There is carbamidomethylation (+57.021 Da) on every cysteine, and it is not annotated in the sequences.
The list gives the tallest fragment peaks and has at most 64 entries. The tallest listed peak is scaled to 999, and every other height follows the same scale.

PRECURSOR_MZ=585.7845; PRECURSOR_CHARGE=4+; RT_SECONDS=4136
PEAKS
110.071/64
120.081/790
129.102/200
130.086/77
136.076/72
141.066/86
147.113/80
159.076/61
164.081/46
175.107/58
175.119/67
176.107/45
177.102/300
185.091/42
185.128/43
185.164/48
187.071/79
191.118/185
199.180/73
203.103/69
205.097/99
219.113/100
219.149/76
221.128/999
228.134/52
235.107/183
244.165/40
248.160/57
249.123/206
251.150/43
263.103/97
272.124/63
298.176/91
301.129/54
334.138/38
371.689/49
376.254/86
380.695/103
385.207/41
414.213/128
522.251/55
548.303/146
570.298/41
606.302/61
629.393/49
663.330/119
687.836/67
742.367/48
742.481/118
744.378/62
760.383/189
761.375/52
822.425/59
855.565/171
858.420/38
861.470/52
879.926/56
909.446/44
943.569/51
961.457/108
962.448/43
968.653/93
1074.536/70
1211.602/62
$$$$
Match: TFADFDGVLYHISNPN[Deamidated]GDKTK
Conf.: confident, 99%
Mods: deamidation on N16
Elemental formula: C105H154N26O35
Organism: Homo sapiens
Order taken from the database: T1-F2, A3-D6, G7-V8, S13-N14, G17-D18
Ion assignments: imm(H) 110.071, imm(F) 120.081, y1-H2O 129.102, y1-NH3 130.086, imm(Y) 136.076, y1 147.113, int(AD-CO) 159.076, int(AD) 187.071, int(FA-CO) 191.118, int(FA) 219.113, a2 221.128, int(DF-CO) 235.107, y2 248.160, b2 249.123, int(HI) 251.150, int(DF) 263.103, int(DGV) 272.124, int(YH) 301.129, int(FAD) 334.138, y7-H2O^2 371.689, y3 376.254, y7^2 380.695, int(DGVL) 385.207, int(LYH) 414.213, y5 548.303, y11^2 606.302, y6 663.330, y12^2 687.836, y7-H2O 742.367, y13^2 744.378, y7 760.383, y15^2 822.425, y9 961.457, y10 1074.536, y11 1211.602

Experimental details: Sample origin: Homo sapiens. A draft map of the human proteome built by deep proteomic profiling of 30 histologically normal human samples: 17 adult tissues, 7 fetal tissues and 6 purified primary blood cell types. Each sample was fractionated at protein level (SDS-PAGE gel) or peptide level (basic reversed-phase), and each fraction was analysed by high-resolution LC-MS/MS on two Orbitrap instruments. Which fragmentation method? HCD.